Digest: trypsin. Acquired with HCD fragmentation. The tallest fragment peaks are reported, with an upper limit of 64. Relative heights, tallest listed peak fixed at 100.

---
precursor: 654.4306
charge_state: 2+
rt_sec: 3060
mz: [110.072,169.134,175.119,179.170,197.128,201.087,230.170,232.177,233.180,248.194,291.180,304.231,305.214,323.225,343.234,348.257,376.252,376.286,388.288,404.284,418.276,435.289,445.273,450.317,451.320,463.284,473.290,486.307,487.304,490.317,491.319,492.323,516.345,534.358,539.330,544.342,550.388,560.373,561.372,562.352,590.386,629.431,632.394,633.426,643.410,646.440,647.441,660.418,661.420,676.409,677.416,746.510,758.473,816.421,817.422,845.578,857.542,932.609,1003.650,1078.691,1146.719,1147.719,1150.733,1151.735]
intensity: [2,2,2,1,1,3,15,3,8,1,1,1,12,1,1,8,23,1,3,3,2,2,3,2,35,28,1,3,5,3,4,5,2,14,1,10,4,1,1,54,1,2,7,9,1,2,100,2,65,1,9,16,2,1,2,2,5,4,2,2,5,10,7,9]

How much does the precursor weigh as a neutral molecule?
1306.847 Da, calculated as (m/z − 1.00728) × 2.

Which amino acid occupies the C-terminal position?
K (lysine).

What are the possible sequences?
[TMTpro]-ASVVPVK[TMTpro]
Certainty: 99%
Could also be: none

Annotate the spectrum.
internal VP-CO = 169.134, internal VP = 197.128, whole tag = 305.214, a1 = 348.257, b1 = 376.252, a2 = 435.289, b2-H2O = 445.273, y1 = 451.320, b2 = 463.284, a3 = 534.358, b3-H2O = 544.342, y2 = 550.388, b3 = 562.352, y3-H2O = 629.431, a4 = 633.426, b4-H2O = 643.410, y3 = 647.441, b4 = 661.420, y4 = 746.510, b5 = 758.473, y5 = 845.578, b6 = 857.542, y6 = 932.609

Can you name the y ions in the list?
y1, y2, y3, y4, y5 and y6.

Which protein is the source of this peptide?
Isoform 2 of ATP synthase F(0) complex subunit f, mitochondrial (ATP5MF, P56134-2, Homo sapiens), residues 2 to 8.

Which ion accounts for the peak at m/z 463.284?
The ion observed at m/z 463.284 is b2. It represents the first 2 residues (AS), charge 1+.

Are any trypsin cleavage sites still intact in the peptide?
Count: 0.